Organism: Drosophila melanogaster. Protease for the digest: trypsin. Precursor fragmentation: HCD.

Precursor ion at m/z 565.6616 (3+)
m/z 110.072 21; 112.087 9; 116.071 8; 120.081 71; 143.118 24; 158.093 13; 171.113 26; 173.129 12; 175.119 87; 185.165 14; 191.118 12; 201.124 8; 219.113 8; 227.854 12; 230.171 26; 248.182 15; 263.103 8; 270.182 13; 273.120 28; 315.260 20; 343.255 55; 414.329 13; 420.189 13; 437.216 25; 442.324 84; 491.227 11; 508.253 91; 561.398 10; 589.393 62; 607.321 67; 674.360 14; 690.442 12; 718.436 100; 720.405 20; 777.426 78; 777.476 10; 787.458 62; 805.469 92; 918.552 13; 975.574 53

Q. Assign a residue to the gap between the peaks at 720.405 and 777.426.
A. They sit 57.021 apart, and that matches glycine (G) (residue mass 57.021).

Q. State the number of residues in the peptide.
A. Residues: 13.

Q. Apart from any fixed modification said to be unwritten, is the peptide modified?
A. Yes, it bears a TMT 6/10/11-plex tag on the N-terminus.

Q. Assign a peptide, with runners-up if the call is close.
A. [TMT6plex]-LVFESLGLVAFDR
Confidence in the match: almost certain

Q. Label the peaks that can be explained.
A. 175.119 y1 +R, 437.216 y3 +FD, 219.113 y3^2+, 508.253 y4 +A, 607.321 y5 +V, 720.405 y6 +L, 777.426 y7 +G, 343.255 b1 +[TMT6plex]-L, 442.324 b2 +V, 589.393 b3 +F, 718.436 b4 +E, 805.469 b5 +S, 918.552 b6 +L, 975.574 b7 +G, 158.093 y1-17, 273.120 y2-17, 420.189 y3-17, 491.227 y4-17, 787.458 b5-18, 315.260 a1, 414.329 a2, 561.398 a3, 690.442 a4, 777.476 a5, 143.118 internal LG-28, 171.113 internal LG, 173.129 internal SL-28, 201.124 internal SL, 263.103 internal FD, 270.182 internal GLV, 112.087 imm(R-17), 120.081 imm(F), 230.171 cleaved tag

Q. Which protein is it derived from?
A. Probable cytochrome P450 12d1 distal, mitochondrial (Cyp12d1-d, Q7KR10), residues 205 to 217 (other genes whose proteins hold it: 1).

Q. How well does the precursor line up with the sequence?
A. theoretical_mz=565.6608; error=+1.4 ppm.